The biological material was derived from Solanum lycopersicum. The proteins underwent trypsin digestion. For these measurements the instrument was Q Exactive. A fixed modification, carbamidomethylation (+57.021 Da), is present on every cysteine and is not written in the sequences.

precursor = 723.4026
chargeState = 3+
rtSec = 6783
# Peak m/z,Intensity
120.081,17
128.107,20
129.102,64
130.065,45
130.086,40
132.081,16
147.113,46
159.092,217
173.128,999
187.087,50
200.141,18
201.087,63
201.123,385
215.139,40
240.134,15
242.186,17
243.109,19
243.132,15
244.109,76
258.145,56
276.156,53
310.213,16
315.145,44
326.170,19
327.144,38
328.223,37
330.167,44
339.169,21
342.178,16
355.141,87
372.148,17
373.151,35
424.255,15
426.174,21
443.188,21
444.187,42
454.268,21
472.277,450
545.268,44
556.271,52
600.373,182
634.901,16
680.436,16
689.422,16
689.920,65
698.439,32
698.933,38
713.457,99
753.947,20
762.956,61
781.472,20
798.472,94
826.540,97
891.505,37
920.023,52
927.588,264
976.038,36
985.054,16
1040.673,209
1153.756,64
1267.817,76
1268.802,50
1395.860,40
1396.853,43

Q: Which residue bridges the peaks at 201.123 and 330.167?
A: They sit 129.044 apart, and that matches glutamate (E) (residue mass 129.043).

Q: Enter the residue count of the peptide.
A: A total of 19 residues.

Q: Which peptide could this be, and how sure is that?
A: SLEGWAEQNLLTLLKPVEK (99%)

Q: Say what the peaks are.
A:
y1-H2O: 129.102
y1-NH3: 130.086
y1: 147.113
Imm-W: 159.092
a2: 173.128
AE internal: 201.087
b2: 201.123
LT internal: 215.139
LK internal: 242.186
QN internal: 243.109
LE internal: 243.132
GW internal: 244.109
y2-H2O: 258.145
y2: 276.156
LLT-H2O internal: 310.213
GWA internal: 315.145
PVE internal: 326.170
LLT internal: 328.223
b3: 330.167
EGW-H2O internal: 355.141
EQN internal: 372.148
EGW internal: 373.151
AEQN internal: 443.188
EGWA internal: 444.187
y4-H2O: 454.268
y4: 472.277
y5: 600.373
y12-H2O++: 689.422
y12-NH3++: 689.920
y12++: 698.439
y6: 713.457
y13-H2O++: 753.947
y13++: 762.956
y14++: 798.472
y7: 826.540
y15++: 891.505
y16++: 920.023
y8: 927.588
y17-NH3++: 976.038
y9: 1040.673
y10: 1153.756
y12: 1395.860
y12 isotope: 1396.853

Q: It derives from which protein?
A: Acyl-[acyl-carrier-protein] desaturase (LOC101246830, A0A3Q7GWB4), residues 76 to 94.

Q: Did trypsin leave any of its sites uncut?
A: None present.